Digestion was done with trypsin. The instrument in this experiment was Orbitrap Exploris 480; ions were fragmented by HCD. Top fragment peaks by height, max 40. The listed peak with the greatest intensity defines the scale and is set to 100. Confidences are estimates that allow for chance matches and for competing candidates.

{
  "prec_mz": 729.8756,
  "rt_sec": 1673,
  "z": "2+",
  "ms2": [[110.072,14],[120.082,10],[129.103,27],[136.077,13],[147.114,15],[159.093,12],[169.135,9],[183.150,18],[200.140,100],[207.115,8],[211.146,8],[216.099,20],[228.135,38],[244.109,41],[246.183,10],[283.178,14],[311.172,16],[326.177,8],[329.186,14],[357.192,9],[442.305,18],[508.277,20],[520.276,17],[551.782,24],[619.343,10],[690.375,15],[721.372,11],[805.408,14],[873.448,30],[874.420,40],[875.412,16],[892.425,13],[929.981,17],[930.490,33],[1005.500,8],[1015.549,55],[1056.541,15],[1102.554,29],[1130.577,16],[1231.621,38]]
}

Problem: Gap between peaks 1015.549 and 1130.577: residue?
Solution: Delta = 115.028; match: aspartate (D) (residue mass 115.027).

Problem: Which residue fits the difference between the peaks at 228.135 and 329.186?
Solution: The separation is 101.051, consistent with threonine (T) at residue mass 101.048.

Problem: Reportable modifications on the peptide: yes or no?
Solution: None.

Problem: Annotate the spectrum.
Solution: 147.114 = y1, 520.276 = y5, 619.343 = y6, 690.375 = y7, 805.408 = y8, 1015.549 = y10, 508.277 = y10^2, 1130.577 = y11, 1231.621 = y12, 228.135 = b2, 329.186 = b3, 129.103 = y1-H2O, 311.172 = b3-H2O, 200.140 = a2, 721.372 = precursor-NH3^2, 183.150 = int. PL-CO, 211.146 = int. PL, 216.099 = int. NT

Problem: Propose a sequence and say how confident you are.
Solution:
1. NITDPLDAVGNTTK (confidence 99%)

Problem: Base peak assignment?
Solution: m/z 200.140 corresponds to a2, i.e. the first 2 residues (NI), charge 1+, minus CO.

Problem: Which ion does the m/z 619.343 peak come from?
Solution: The ion observed at m/z 619.343 is y6. It represents the last 6 residues (VGNTTK), charge 1+.

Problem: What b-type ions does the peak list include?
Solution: b2 and b3.